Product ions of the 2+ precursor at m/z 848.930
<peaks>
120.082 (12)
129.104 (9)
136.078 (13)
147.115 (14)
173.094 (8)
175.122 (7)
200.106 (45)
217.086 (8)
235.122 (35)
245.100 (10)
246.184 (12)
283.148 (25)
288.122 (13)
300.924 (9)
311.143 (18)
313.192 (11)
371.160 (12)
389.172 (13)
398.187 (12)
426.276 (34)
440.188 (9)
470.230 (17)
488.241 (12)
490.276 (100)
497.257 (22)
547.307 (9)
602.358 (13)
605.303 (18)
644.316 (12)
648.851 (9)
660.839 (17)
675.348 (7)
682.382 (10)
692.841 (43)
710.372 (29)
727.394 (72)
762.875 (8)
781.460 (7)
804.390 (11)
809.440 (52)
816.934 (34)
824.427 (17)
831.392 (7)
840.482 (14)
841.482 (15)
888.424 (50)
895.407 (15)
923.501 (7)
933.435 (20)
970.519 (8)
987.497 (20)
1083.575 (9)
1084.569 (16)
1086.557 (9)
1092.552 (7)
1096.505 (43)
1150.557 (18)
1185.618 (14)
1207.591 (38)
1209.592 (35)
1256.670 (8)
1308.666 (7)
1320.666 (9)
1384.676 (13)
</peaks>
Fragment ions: y1 +K = 147.115, y2 +V = 246.184, y4 +PM[Oxidation] = 490.276, y5 +D = 605.303, y8 +PAD = 888.424, y9 +V = 987.497, y10 +Y = 1150.557, y11²⁺ +H = 644.316, y12 +P = 1384.676, y12²⁺ = 692.841, b2 +AQ = 200.106, b3 +L = 313.192, b5 +PH = 547.307, b6 +Y = 710.372, b7 +V = 809.440, b10 +PAD = 1092.552, b11 +D = 1207.591, y1-H2O = 129.104, y4-CH4SO = 426.276, y8-CH4SO = 824.427, y9-CH4SO = 923.501, y10-CH4SO = 1086.557, y12-CH4SO²⁺ = 660.839, precursor-CH4SO²⁺ = 816.934, int PH = 235.122, int PM[Oxidation] = 245.100, int PHY = 398.187, int PHYV = 497.257, Y immonium = 136.078
Possible sequences:
#1 AQLPHYVPADDPM[Oxidation]VK - 90%
Modifications: oxidation on M13 | Calculated monoisotopic mass: 1695.8290 Da | Intensity explained: 58% | Bonds covered: 10 of 14 | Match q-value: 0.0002 | Protein: Dipeptidase PepV (pepV, A0AAW9K5N3) | Position in protein: 379-393 | Order not shown by the fragments: A1-Q2, P8-D10, P12-M13
Probably mixed in: FYEATNEIPANQAAR (2+), giving y1 = 175.122, b2 = 311.143, b3 = 440.188, y7 = 727.394, y8 = 840.482, y10 = 1083.575

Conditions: Experimental condition: material: bacterial cells; medium: meat simulation medium; time: exponential growth phase. Cleaved with trypsin. Measured on Q Exactive HF-X (HCD).